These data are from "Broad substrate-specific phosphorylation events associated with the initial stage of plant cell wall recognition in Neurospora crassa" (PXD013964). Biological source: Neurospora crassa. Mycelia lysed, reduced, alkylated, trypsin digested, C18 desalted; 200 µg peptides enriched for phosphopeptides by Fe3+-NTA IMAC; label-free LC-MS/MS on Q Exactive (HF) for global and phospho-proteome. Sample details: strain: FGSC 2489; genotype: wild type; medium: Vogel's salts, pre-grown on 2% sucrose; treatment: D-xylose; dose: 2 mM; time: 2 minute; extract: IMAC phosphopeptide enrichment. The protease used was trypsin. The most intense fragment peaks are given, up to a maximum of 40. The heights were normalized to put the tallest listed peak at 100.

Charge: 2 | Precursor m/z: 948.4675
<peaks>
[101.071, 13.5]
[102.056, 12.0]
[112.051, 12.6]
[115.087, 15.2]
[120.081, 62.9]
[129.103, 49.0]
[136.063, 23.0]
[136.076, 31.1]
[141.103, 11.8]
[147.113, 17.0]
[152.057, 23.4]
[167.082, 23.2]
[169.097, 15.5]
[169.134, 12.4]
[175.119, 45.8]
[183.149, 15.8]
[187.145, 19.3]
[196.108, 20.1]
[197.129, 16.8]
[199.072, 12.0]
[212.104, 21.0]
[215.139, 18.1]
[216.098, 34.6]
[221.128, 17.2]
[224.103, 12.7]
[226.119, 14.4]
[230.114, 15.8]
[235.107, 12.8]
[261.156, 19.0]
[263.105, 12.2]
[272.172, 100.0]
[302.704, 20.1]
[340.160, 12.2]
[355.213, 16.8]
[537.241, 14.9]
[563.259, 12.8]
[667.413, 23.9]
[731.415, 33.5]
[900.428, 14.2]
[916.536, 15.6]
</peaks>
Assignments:
m/z 147.113: y1
m/z 261.156: y2
m/z 731.415: y6
m/z 916.536: y8
m/z 129.103: y1-H2O
m/z 667.413: y6-CH4SO
m/z 101.071: imm Q
Plausible peptides:
  TS[+79.9663]PNQASTIGKPLM[+15.9949]INK, probability 35%
  TSPNQAS[+79.9663]TIGKPLM[+15.9949]INK, probability 30%
  TSPNQAST[+79.9663]IGKPLM[+15.9949]INK, probability 15%
  T[+79.9663]SPNQASTIGKPLM[+15.9949]INK, probability 5%
Source protein: phenylalanine--tRNA ligase (NCU08888, Q1K6A2) | Protein positions: 373-389 | Protein's organism: Neurospora crassa | Neutral mass: 1894.920 Da